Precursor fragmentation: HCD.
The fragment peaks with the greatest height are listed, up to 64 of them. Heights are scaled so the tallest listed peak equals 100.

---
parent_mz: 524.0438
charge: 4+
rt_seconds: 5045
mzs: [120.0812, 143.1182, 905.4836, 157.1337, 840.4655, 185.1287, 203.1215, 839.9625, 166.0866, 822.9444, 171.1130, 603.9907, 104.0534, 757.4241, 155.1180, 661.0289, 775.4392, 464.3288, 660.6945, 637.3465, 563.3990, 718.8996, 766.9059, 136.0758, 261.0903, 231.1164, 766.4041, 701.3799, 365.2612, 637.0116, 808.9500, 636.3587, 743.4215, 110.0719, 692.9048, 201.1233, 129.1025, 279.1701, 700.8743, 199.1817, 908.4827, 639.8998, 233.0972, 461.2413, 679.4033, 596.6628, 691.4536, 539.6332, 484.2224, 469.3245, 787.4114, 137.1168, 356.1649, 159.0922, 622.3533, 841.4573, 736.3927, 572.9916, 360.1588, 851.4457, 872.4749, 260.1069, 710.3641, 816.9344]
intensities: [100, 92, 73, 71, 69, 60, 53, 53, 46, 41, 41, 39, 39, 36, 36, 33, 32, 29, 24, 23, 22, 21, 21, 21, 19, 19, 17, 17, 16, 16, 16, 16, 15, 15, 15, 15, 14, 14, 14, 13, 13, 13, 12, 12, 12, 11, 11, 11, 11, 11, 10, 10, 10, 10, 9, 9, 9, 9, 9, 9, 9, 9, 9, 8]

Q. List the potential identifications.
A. IAVMELFRPKGESKDLLF
Confidence in the match: 0.99

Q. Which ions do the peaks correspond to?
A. 104.0534 [imm. M], 120.0812 [imm. F], 157.1337 [a_2+], 166.0866 [y_1+], 185.1287 [b_2+], 279.1701 [y_2+], 360.1588 [int. VME], 603.9907 [y_15+++], 636.3587 [y_11-H2O++], 637.0116 [y_16+++], 637.3465 [y_16+++ M+1], 660.6945 [y_17+++], 661.0289 [y_17+++ M+1], 718.8996 [y_12++], 775.4392 [y_13++], 839.9625 [y_14++], 840.4655 [y_14++ M+1], 851.4457 [y_7+], 905.4836 [y_15++]